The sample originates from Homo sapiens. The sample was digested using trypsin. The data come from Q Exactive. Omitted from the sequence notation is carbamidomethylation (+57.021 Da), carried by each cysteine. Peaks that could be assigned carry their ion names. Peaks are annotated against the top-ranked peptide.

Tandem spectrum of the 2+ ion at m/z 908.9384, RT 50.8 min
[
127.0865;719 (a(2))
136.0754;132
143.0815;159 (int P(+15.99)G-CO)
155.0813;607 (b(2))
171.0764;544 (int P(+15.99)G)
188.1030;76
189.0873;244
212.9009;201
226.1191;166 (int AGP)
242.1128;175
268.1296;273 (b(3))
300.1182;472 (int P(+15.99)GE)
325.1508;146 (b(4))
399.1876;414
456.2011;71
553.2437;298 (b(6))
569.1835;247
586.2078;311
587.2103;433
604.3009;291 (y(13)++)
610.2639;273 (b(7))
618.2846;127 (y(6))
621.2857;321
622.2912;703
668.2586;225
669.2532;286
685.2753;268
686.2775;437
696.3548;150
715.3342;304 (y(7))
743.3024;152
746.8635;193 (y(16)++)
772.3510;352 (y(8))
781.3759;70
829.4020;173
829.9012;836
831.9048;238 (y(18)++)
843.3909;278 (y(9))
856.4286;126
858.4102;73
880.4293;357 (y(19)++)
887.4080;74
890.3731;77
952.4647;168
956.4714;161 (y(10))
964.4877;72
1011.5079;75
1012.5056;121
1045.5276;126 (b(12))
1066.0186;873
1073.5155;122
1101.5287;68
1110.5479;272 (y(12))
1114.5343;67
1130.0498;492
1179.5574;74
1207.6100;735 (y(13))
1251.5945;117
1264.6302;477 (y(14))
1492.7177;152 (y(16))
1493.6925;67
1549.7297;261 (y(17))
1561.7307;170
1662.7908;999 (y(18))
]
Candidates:
* GPP(+15.99)GPMGPPGLAGPP(+15.99)GESGR 75%
Observed mass: 1815.862 Da